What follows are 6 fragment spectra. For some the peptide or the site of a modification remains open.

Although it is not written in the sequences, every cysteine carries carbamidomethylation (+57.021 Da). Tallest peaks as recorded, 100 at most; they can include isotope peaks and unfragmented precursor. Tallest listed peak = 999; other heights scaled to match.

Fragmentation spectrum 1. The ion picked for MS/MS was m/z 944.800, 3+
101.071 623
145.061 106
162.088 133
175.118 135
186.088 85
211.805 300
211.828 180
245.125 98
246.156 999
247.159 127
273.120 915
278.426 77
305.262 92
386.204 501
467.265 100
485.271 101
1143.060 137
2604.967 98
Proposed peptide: SGQLVPETQTTVTM[Oxidation]EEGRPPFVADAR
P(correct): 60%
Other candidates: something unlisted (prob. 40%)
What each peak is: immonium Q at 101.071; b2 at 145.061; y1 at 175.118; GQ internal at 186.088; a3 at 245.125; y2 at 246.156; y2 13C at 247.159; b3 at 273.120; b4 at 386.204; b5-18 at 467.265; b5 at 485.271

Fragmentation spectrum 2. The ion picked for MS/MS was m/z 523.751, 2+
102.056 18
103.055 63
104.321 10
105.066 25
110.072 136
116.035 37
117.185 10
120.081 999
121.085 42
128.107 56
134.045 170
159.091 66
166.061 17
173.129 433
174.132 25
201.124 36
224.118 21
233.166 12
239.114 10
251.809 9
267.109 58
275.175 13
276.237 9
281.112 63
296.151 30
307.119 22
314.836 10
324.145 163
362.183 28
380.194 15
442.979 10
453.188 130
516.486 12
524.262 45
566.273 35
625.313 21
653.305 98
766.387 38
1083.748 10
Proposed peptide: SIWHELFD
P(correct): 98%
Calculated monoisotopic mass: 1045.4869 Da | Explained intensity: 88% | From protein: Transcription factor zinc-finger domain-containing protein (H16_B1492, Q0K144)
What each peak is: immonium E at 102.056; immonium H at 110.072; y1-18 at 116.035; immonium F at 120.081; immonium F 13C at 121.085; y1 at 134.045; immonium W at 159.091; a2 at 173.129; a2 13C at 174.132; b2 at 201.124; HE-28 internal at 239.114; HE internal at 267.109; y2 at 281.112; WH-28 internal at 296.151; WH internal at 324.145; HEL-18 internal at 362.183; HEL internal at 380.194; WHE internal at 453.188; IWHE internal at 566.273; a5 at 625.313; b5 at 653.305; b6 at 766.387

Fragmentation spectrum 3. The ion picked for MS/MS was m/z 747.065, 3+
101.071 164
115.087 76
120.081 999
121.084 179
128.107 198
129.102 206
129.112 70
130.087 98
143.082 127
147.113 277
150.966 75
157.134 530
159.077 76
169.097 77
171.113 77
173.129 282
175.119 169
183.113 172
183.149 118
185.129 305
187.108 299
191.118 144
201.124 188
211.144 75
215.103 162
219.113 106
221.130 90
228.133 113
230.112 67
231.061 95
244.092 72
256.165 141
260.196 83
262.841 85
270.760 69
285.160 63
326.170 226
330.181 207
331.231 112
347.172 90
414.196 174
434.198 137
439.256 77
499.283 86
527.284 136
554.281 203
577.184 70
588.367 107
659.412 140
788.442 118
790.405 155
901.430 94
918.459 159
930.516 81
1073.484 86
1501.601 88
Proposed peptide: AIADGVPLDLDSAAAAEASAVALK
P(correct): 90%
Calculated monoisotopic mass: 2238.1743 Da | Explained intensity: 35% | From protein: DNA gyrase subunit B (gyrB, Q0KFR6)
What each peak is: y1-18 at 129.102; y1-17 at 130.087; y1 at 147.113; a2 at 157.134; b2 at 185.129; SAA internal at 230.112; ADG internal at 244.092; b3 at 256.165; y2 at 260.196; PLD internal at 326.170; y3 at 331.231; PLDL internal at 439.256; a6 at 499.283; b6 at 527.284; PLDLD internal at 554.281; y6 at 588.367; y7 at 659.412; y8 at 788.442; y10 at 930.516

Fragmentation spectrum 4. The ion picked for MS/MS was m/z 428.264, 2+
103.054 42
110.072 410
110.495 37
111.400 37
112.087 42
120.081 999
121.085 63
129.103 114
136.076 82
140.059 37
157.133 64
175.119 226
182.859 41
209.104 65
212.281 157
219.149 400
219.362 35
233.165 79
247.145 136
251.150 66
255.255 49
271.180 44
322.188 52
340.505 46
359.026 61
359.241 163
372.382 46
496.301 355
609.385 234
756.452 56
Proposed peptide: VFIHALR
P(correct): 99%
Calculated monoisotopic mass: 854.5127 Da | Explained intensity: 78% | From protein: Putative methyltransferase (H16_A3682, Q0K5I2)
What each peak is: immonium H at 110.072; immonium R-17 at 112.087; immonium F at 120.081; immonium F 13C at 121.085; y1 at 175.119; HA internal at 209.104; a2 at 219.149; b2 at 247.145; IH internal at 251.150; y2-17 at 271.180; IHA internal at 322.188; y3 at 359.241; y4 at 496.301; y5 at 609.385; y6 at 756.452

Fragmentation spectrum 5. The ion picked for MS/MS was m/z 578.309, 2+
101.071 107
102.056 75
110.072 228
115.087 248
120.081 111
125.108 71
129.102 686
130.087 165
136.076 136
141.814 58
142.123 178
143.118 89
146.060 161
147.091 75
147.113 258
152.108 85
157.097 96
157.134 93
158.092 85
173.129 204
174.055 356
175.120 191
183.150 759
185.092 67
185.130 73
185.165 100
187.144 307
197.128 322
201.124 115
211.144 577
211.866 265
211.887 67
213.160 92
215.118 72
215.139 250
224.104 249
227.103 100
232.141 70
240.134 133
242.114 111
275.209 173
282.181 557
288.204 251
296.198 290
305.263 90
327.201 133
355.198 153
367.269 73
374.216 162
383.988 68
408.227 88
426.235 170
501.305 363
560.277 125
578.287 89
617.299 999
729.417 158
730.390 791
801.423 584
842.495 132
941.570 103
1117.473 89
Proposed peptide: GSPLALGGEAAGR
P(correct): 99%
Calculated monoisotopic mass: 1154.6044 Da | Explained intensity: 35% | From protein: fructose-bisphosphatase (PHG027, Q7WXT9)
What each peak is: immonium E at 102.056; y1-17 at 158.092; y1 at 175.120; y2-17 at 215.118; b3-18 at 224.104; y2 at 232.141; b3 at 242.114; PLA internal at 282.181; a4 at 327.201; b4 at 355.198; y4 at 374.216; b5-18 at 408.227; b5 at 426.235; y6 at 560.277; y7 at 617.299; y8 at 730.390; y9 at 801.423

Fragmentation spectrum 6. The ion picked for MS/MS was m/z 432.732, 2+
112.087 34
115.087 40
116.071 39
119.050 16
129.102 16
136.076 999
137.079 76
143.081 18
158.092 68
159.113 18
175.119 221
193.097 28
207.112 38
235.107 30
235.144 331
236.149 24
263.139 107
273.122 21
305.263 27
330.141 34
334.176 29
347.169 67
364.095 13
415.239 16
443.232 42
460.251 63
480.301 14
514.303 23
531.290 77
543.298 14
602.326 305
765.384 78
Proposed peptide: VYAALGDR
P(correct): 99%
Calculated monoisotopic mass: 863.4501 Da | Explained intensity: 91% | From protein: BolA family transcriptional regulator (bolA, Q0K684)
What each peak is: immonium R-17 at 112.087; AA-28 internal at 115.087; immonium Y at 136.076; immonium Y 13C at 137.079; AA internal at 143.081; y1-17 at 158.092; y1 at 175.119; YA-28 internal at 207.112; YA internal at 235.107; a2 at 235.144; a2 13C at 236.149; b2 at 263.139; y2-17 at 273.122; y3-17 at 330.141; b3 at 334.176; y3 at 347.169; y4 at 460.251; y5 at 531.290; y6 at 602.326; y7 at 765.384

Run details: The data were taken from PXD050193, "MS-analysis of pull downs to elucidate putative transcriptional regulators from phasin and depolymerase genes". The specimen is from Cupriavidus necator H16. Protease used: trypsin. The instrument used was Q Exactive HF. Where isotope peaks gave a fragment's charge, it was converted to its singly charged m/z.